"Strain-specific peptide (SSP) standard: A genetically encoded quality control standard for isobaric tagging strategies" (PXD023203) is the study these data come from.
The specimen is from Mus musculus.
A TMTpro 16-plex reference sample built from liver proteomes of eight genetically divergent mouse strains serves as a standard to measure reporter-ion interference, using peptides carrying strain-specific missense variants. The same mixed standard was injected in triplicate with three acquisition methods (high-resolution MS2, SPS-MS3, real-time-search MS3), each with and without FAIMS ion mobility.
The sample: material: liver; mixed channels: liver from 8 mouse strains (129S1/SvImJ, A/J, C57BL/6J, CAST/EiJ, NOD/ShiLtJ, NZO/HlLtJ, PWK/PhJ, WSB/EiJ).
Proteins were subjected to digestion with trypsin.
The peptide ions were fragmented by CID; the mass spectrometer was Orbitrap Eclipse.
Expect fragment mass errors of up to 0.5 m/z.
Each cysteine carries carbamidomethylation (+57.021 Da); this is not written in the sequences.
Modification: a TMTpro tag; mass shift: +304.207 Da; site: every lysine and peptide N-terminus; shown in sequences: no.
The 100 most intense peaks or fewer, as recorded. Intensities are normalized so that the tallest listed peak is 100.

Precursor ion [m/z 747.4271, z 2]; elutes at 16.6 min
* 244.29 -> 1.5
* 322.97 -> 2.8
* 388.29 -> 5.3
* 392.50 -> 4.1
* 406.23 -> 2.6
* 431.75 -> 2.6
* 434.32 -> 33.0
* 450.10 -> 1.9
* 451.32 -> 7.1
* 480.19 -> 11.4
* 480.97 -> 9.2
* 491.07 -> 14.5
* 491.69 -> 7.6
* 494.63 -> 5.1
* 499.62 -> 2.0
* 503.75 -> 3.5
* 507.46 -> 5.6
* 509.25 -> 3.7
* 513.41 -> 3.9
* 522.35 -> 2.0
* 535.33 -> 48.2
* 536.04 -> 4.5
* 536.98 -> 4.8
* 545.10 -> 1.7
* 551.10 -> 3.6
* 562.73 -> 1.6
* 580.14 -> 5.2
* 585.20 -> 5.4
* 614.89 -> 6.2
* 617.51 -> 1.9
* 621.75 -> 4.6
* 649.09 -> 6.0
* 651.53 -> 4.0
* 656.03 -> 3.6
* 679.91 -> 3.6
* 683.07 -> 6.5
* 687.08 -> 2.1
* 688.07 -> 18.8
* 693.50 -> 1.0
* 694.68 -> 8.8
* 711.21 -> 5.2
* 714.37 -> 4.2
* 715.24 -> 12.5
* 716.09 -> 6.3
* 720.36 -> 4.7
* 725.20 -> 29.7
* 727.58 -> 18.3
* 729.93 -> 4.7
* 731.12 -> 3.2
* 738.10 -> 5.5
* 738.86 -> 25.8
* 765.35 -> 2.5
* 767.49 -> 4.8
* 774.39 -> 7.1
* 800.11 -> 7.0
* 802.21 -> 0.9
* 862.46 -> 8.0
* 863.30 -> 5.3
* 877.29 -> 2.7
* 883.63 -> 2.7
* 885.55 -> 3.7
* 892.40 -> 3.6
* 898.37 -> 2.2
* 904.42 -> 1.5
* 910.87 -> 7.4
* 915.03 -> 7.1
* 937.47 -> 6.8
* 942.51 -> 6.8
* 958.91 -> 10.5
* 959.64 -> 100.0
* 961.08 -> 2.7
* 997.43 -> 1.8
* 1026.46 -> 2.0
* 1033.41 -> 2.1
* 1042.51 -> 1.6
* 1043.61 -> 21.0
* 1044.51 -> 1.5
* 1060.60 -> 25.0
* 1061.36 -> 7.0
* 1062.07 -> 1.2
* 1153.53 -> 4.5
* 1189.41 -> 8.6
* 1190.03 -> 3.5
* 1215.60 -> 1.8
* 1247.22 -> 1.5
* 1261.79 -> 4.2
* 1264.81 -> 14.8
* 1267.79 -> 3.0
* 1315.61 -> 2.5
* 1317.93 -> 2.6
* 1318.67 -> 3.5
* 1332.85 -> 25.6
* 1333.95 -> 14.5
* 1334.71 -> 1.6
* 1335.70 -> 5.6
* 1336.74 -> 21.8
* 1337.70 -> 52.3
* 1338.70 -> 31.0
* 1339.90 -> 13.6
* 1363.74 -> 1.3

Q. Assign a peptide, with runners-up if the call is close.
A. ETPPANEK - very high, 99%

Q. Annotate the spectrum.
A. 451.32 y1, 862.46 y5, 959.64 y6, 480.19 y6(2+), 1060.60 y7, 434.32 b1, 535.33 b2, 1043.61 b7, 942.51 y6-NH3, 406.23 a1, 507.46 a2, 863.30 y5 M+1, 1044.51 b7 M+1

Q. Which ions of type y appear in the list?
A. y1, y5, y6 and y7.

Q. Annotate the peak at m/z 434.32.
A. m/z 434.32 corresponds to b1, i.e. the first residue (E), charge 1+.

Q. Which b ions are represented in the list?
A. b1, b2 and b7.

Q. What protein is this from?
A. 5-aminolevulinate synthase, non-specific, mitochondrial (Alas1, Q8VC19), residues 60 to 67.